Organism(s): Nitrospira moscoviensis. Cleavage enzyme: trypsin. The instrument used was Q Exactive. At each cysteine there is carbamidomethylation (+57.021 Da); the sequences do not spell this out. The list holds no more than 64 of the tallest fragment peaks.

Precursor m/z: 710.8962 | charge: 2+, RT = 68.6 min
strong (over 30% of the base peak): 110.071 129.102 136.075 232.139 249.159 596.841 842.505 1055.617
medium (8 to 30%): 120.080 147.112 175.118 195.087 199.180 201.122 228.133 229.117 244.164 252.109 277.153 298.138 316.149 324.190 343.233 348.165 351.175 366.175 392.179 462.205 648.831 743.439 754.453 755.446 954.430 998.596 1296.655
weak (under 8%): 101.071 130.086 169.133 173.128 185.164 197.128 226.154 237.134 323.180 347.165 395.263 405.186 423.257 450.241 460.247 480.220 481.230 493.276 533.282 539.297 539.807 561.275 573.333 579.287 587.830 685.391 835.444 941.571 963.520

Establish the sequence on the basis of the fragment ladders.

With m/z 710.8962 and charge 2+, the precursor has a neutral mass of 1419.778 Da.

y ions: C-terminus first, starting mass water plus a proton (19.018):
y1 175.118: +156.100 = R
y2 232.139: +57.021 = G
y3 347.165: +115.026 = D
y4 460.247: +113.082 = L/I
y5 573.333: +113.086 = L/I
y7 743.439: +170.106 = possibly A + V, or G + L/I
y8 842.505: +99.066 = V
y9 941.571: +99.066 = V
y10 998.596: +57.025 = G
y11 1055.617: +57.021 = G
Final y -> MH+: 365.17 = unidentified residues

From a start of one proton (1.007), the b ions read from the N-terminal end:
b2 229.117: +228.110 = possibly D + L/I, or E + V, or M + P
b3 366.175: +137.058 = H
b ion 480.220: +114.045 = maybe N, or G + G
b ion 579.287: +99.067 = V

These steps get as far as [228.110]HGGVV[170.106]LLDGR, leaving the gaps open. I and L are not distinguished.

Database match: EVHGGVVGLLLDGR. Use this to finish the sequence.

Gap 228.110 -> EV (228.111)
Gap 170.106 -> GL (170.106)
Whole peptide: calculated 1419.783 Da, measured 1419.778.

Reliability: 0.99
Assigned peaks: [(110.071, "Imm-H"), (232.139, "y2"), (1055.617, "y11"), (596.841, "y12^2"), (842.505, "y8"), (366.175, "b3"), (743.439, "y7"), (201.122, "a2"), (348.165, "b3-H2O"), (195.087, "HG internal"), (998.596, "y10"), (229.117, "b2"), (351.175, "VHGG internal"), (175.118, "y1"), (462.205, "b5-H2O"), (252.109, "HGG internal"), (941.571, "y9"), (480.220, "b5"), (561.275, "b6-H2O"), (460.247, "y4"), (347.165, "y3"), (573.333, "y5"), (405.186, "b4-H2O"), (579.287, "b6"), (237.134, "VH internal"), (587.830, "y12-H2O^2")]